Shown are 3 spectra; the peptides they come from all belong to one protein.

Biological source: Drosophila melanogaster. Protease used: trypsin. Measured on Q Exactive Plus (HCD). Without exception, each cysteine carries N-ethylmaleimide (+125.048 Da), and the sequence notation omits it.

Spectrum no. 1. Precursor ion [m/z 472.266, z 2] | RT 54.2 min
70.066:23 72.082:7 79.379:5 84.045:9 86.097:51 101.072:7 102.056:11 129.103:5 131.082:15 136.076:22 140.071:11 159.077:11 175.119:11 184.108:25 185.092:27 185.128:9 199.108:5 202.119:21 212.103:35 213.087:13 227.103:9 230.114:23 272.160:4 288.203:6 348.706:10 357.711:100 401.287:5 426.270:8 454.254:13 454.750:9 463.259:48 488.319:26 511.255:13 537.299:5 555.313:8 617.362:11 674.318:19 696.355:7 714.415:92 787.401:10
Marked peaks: y1 175.12, y2 288.20, y3 401.29, y4 488.32, y5 617.36, y6 714.42, y6^2 357.71, b2 230.11, y6-18^2 348.71, b2-18 212.10, b2-17 213.09, a1 101.07, a2 202.12, parent-18^2 463.26, internal TP 199.11, internal PE 227.10, P immonium 70.07, E-18 immonium 84.05, L/I immonium 86.10, E immonium 102.06
Match: QTPESLLR
How sure: 99%
Other possibilities: none close

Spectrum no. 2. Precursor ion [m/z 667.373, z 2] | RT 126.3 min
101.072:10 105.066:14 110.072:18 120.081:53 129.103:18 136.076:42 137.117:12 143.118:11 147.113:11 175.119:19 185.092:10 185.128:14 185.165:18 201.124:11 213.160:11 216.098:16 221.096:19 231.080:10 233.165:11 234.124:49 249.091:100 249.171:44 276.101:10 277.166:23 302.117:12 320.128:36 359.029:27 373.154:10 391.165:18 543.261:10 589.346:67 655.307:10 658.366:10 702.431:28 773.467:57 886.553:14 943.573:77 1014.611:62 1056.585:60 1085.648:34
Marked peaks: y1 175.12, y5 589.35, y6 702.43, y7 773.47, y8 886.55, y9 943.57, y10 1014.61, y11 1085.65, b2 249.09, b3 320.13, b4 391.17, b2-64 185.09, b2-18 231.08, b3-18 302.12, b4-18 373.15, b6-18 543.26, a2 221.10, parent-18^2 658.37, internal LA 185.13, F immonium 120.08
Match: M(ox)TAAGLALPFGLR
How sure: 99%
Other possibilities: none close

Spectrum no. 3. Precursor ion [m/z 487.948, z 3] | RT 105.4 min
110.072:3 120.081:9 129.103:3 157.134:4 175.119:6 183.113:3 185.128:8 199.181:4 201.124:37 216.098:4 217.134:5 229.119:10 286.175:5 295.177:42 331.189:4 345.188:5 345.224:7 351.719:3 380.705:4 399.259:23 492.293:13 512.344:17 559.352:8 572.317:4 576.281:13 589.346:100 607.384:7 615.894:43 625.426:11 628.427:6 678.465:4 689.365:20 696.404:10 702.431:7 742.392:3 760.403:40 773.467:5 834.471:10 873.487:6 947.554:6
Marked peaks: y1 175.12, y3 345.22, y4 492.29, y5 589.35, y5^2 295.18, y6 702.43, y6^2 351.72, y7 773.47, b6 576.28, b7 689.37, b7^2 345.19, b8 760.40, b8^2 380.71, b9 873.49, y5-17 572.32, b8-64 696.40, b8-18 742.39, internal LA-28 157.13, internal LA 185.13, F immonium 120.08
Match: KM(ox)TAAGLALPFGLR
How sure: 99%
Other possibilities: none close

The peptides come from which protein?
Protein misato (mst, O01939).

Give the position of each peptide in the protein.
QTPESLLR (349-356), KMTAAGLALPFGLR (367-380), MTAAGLALPFGLR (368-380).

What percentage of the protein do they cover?
22 of 574 residues; coverage 4%.